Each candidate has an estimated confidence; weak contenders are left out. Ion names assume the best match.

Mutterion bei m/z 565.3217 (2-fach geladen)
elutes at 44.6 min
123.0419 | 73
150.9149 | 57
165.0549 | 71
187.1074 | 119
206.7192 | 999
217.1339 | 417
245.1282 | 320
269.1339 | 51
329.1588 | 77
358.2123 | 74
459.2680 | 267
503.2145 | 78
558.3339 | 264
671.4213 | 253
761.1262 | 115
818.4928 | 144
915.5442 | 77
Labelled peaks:
  459.2680 y5
  558.3339 y6
  671.4213 y7
  818.4928 y8
  915.5442 y9
  187.1074 a2
  358.2123 int. PFL
What it could be:
1. DVPFLVAVGGR: 99%
Precursor error: -0.3 ppm
Share of listed intensity explained: 35%
Bond coverage: 5 of 10
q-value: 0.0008
Measured neutral mass: 1128.629 Da

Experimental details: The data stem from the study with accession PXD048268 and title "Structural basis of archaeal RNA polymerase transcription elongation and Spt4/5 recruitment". Organism of origin: Pyrococcus furiosus. His-tag pulldown on MagneHis beads from lysed cells, acetone precipitation, SDS-PAGE with 23 gel slices, in-gel trypsin digestion, C18 nanoLC, Q Exactive HF DDA Top30; Mascot-merged results per lane. Recorded for this sample: strain: HisOnly; material: His-tag affinity eluate from cell lysate; genotype: plasmid expressing 6xHis-tag only; treatment: pulldown bait: His-tag only (control); time: 12 hours growth; medium: half-strength SME with yeast extract, peptone, pyruvate; setting: 95 °C, anaerobic. Digestion: trypsin. Spectra were acquired on Q Exactive HF.